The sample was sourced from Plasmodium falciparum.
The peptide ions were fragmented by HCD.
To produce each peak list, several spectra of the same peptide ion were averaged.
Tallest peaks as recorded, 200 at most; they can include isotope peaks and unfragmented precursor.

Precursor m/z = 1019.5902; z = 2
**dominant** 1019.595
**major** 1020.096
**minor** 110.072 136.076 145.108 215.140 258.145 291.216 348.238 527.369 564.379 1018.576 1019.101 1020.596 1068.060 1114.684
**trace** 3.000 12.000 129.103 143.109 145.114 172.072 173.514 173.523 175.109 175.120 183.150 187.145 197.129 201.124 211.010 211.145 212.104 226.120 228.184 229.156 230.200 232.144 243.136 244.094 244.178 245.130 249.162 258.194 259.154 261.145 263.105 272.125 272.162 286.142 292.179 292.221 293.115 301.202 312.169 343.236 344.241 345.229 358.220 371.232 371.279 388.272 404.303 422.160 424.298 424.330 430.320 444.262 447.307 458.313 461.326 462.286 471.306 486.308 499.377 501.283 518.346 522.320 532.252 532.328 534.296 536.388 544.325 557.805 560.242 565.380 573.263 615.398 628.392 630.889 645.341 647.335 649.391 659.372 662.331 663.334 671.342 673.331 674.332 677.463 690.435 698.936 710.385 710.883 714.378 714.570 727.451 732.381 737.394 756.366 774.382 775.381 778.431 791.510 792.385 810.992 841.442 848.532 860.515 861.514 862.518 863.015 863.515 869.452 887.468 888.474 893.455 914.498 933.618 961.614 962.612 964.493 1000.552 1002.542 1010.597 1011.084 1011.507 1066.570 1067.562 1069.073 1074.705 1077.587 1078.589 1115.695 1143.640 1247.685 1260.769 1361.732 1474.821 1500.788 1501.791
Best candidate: (itraq4)-FK(itraq4)INGILADEMGLGK(itraq4)
Certainty: 99%
Mods: an iTRAQ 4-plex tag on the N-terminus, an iTRAQ 4-plex tag on K2 and an iTRAQ 4-plex tag on K15; Calculated mass: 2037.1658 Da; Explained intensity: 40%; Backbone bonds with an ion: 14 of 14
Interpreted peaks:
  291.216 y1
  348.238 y2
  461.326 y3
  518.346 y4
  649.391 y5
  778.431 y6
  893.455 y7
  964.493 y8
  1077.587 y9
  1247.685 y11
  1361.732 y12
  1474.821 y13
  292.179 b1
  564.379 b2
  677.463 b3
  791.510 b4
  848.532 b5
  961.614 b6
  1074.705 b7
  1260.769 b9
  630.889 b9 2+
  536.388 a2
  933.618 a6
  1010.597 precursor-H2O 2+
  1011.084 precursor-NH3 2+
  1019.595 precursor 2+
  145.108 cleaved tag
  292.221 y1 M+1
  565.380 b2 M+1
  962.612 b6 M+1
  1020.096 precursor 2+ M+1
  1020.596 precursor 2+ M+2
  1078.589 y9 M+1